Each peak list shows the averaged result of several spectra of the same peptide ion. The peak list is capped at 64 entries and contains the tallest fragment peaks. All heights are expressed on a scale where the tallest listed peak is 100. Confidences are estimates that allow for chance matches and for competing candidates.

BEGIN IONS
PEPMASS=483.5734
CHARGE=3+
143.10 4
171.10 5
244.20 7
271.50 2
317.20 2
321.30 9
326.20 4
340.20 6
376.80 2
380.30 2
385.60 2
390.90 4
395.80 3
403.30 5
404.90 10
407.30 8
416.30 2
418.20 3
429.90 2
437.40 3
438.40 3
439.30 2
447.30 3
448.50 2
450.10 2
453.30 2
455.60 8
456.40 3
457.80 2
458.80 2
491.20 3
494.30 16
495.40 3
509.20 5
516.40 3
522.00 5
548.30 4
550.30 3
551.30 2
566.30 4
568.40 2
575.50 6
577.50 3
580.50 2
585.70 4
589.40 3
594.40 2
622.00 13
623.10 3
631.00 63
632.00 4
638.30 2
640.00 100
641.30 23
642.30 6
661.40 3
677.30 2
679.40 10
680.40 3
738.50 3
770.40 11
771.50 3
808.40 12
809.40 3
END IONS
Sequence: GLEHLEEFSYPK (99%)
PTMs: none
Formula: C67H97N15O21
Protein match: Ribonucleoside-diphosphate reductase small chain (suc22, P36603)
Order taken from the database: G1-L2, E3-L5, P11-K12
Ions assigned: 143.10 is a2; 171.10 is b2; 244.20 is y2; 321.30 is y5²⁺; 340.20 is b6²⁺; 404.90 is b7²⁺; 407.30 is y3; 494.30 is y4; 495.40 is y4 iso1; 550.30 is b5; 631.00 is y10-H2O²⁺; 640.00 is y10²⁺; 641.30 is y5; 642.30 is y5 iso1; 661.40 is b6-H2O; 679.40 is b6; 680.40 is b6 iso1; 770.40 is y6; 771.50 is y6 iso1; 808.40 is b7; 809.40 is b7 iso1

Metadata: The sample was sourced from Schizosaccharomyces pombe. Note that fragmentation was by CID. The fragment scans are low resolution (about ±0.5 m/z).